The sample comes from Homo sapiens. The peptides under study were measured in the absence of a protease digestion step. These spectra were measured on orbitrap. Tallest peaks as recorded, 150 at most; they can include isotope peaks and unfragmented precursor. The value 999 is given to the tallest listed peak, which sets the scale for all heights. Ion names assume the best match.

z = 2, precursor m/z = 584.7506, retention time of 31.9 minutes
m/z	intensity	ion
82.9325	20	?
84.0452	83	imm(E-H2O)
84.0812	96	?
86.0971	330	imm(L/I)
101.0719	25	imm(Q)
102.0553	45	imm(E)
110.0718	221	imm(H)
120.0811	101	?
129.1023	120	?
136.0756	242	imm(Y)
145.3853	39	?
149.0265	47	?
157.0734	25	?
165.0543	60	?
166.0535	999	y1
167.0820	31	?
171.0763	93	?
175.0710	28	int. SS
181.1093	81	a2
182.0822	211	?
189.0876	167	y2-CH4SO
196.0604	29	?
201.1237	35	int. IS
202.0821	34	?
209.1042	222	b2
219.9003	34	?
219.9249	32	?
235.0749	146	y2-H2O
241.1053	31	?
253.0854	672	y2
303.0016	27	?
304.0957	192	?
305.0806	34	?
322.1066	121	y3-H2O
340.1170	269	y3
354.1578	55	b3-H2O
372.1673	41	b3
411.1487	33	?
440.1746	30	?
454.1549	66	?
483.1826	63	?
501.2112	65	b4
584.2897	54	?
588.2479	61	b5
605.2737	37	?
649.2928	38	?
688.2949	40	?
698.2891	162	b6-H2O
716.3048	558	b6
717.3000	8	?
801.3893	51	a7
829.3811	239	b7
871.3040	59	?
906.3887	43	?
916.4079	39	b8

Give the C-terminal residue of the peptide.
The residue is methionine (M).

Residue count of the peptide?
It has 10 residues.

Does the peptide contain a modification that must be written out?
The answer is yes: oxidation on M10.

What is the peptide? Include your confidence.
HAYESQISSM[Oxidation] [0.99]

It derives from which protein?
Centrosomal protein of 135 kDa (CEP135, Q66GS9), residues 940 to 949.

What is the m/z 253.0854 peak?
The peak at m/z 253.0854 belongs to y2, i.e. the last 2 residues (SM), charge 1+.